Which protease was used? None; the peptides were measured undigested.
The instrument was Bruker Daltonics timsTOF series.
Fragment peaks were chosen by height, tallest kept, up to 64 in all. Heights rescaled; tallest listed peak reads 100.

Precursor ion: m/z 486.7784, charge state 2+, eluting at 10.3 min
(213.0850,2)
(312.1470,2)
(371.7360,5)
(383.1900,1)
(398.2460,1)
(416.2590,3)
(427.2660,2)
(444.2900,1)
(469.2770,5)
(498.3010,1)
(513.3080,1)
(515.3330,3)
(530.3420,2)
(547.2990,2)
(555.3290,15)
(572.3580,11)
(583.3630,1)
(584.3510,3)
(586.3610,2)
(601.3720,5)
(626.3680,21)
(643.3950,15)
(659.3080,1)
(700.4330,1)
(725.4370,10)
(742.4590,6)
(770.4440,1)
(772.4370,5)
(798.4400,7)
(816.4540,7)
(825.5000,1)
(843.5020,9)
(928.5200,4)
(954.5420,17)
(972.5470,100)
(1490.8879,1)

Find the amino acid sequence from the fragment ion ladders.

The precursor has m/z 486.7784 and charge 2+, which gives a neutral mass of 971.542 Da.

Here is the y series, read from the C-terminus and starting from water plus a proton (19.018):
y 444.2900: +425.2722 = an open gap
y 515.3330: +71.0430 = A
y 572.3580: +57.0250 = G
y 643.3950: +71.0370 = A
y 742.4590: +99.0640 = V
y 843.5020: +101.0430 = T
What is left from the last y ion to MH+: 129.05 = E

Together the steps give ETVAGA(425.2722 Da), with each open stretch written as its mass.

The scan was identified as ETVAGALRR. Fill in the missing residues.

425.2722 Da is LRR, whose residues add up to 425.286.
Peptide mass: 971.551 Da (calculated).

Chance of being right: 99%
Matched peaks: 444.2900 is y3 +LRR | 515.3330 is y4 +A | 572.3580 is y5 +G | 643.3950 is y6 +A | 742.4590 is y7 +V | 371.7360 is y7++ | 843.5020 is y8 +T | 798.4400 is b8 | 427.2660 is y3-NH3 | 498.3010 is y4-NH3 | 555.3290 is y5-NH3 | 626.3680 is y6-NH3 | 725.4370 is y7-NH3 | 825.5000 is y8-H2O | 213.0850 is b2-H2O | 312.1470 is b3-H2O | 383.1900 is b4-H2O | 770.4440 is a8 | 972.5470 is parent | 398.2460 is internal GALR